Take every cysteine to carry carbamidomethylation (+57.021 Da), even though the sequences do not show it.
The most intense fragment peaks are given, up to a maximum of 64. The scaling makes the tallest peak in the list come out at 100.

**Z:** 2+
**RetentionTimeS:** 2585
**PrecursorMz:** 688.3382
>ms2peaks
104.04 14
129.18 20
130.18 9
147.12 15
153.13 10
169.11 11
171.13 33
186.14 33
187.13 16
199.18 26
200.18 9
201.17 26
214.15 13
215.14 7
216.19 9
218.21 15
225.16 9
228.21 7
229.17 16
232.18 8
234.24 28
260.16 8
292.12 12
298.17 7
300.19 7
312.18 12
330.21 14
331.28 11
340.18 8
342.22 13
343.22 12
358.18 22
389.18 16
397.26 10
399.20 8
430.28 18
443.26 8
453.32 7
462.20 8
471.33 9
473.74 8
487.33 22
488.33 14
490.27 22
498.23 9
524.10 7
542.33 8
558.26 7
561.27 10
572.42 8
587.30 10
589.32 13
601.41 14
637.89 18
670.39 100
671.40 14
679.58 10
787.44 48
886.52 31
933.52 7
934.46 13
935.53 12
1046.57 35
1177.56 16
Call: TPMCVVSNGPVSK, 99%
Formula: C57H98N16O19S2; Theoretical neutral mass: 1374.6636 Da; Mass error: -1.2 ppm; Bonds covered: 10 of 12; Order taken from the database: V6-S7, P10-V11
What each peak is: 147.12 [y1 +K] | 234.24 [y2 +S] | 430.28 [y4 +PV] | 487.33 [y5 +G] | 601.41 [y6 +N] | 787.44 [y8 +VS] | 886.52 [y9 +V] | 1046.57 [y10 +C] | 524.10 [y10++] | 1177.56 [y11 +M] | 637.89 [y12++ +P] | 199.18 [b2 +TP] | 330.21 [b3 +M] | 490.27 [b4 +C] | 589.32 [b5 +V] | 129.18 [y1-H2O] | 216.19 [y2-H2O] | 312.18 [b3-H2O] | 670.39 [b6-H2O] | 171.13 [a2] | 462.20 [a4] | 561.27 [a5] | 679.58 [p-H2O++] | 104.04 [Imm-M]

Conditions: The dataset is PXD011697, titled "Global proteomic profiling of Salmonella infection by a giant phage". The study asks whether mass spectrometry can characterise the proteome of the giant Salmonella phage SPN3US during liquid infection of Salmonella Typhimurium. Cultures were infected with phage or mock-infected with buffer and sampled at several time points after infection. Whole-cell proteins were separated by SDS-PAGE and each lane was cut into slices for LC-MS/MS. Conditions of this sample: organism: Salmonella enterica serovar Typhimurium; material: cells; medium: M9CA medium with glucose. Proteins were digested with trypsin. Tandem mass spectra were obtained on Orbitrap Fusion Lumos. Fragments were measured at unit resolution, so match them within 0.5 m/z.